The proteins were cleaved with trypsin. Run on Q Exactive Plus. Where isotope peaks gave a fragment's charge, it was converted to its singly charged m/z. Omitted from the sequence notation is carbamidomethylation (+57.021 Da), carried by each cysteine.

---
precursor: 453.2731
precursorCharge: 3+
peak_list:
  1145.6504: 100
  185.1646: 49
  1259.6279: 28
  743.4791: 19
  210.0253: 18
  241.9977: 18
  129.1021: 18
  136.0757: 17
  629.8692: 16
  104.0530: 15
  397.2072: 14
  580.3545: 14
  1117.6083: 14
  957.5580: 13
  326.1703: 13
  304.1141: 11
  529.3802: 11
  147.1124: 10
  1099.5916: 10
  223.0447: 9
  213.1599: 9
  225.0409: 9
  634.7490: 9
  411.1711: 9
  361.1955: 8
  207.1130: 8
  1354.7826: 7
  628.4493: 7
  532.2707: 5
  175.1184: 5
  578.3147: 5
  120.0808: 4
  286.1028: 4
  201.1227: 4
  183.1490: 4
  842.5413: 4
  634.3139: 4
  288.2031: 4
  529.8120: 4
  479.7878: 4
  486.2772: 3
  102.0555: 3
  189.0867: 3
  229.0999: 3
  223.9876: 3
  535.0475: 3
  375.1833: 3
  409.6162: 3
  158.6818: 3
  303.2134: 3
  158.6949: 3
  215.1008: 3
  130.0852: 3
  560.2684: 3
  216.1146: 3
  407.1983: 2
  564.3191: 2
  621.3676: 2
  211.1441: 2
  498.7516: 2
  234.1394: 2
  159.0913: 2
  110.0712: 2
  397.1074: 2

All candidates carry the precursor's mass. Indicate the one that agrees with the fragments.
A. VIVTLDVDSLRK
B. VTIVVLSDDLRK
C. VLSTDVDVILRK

Answer C: VLSTDVDVILRK.

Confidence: 99%
Assignments:
m/z 1145.6504: y10
m/z 185.1646: a2
m/z 743.4791: y6
m/z 129.1021: y1-H2O
m/z 629.8692: y11^2+
m/z 304.1141: int STD
m/z 529.3802: y4
m/z 147.1124: y1
m/z 213.1599: b2
m/z 628.4493: y5
m/z 286.1028: int STD-H2O
m/z 201.1227: int LS
m/z 842.5413: y7
m/z 529.8120: y9^2+
m/z 189.0867: int ST
m/z 303.2134: y2
m/z 215.1008: int DV
m/z 130.0852: y1-NH3
m/z 564.3191: y10-H2O^2+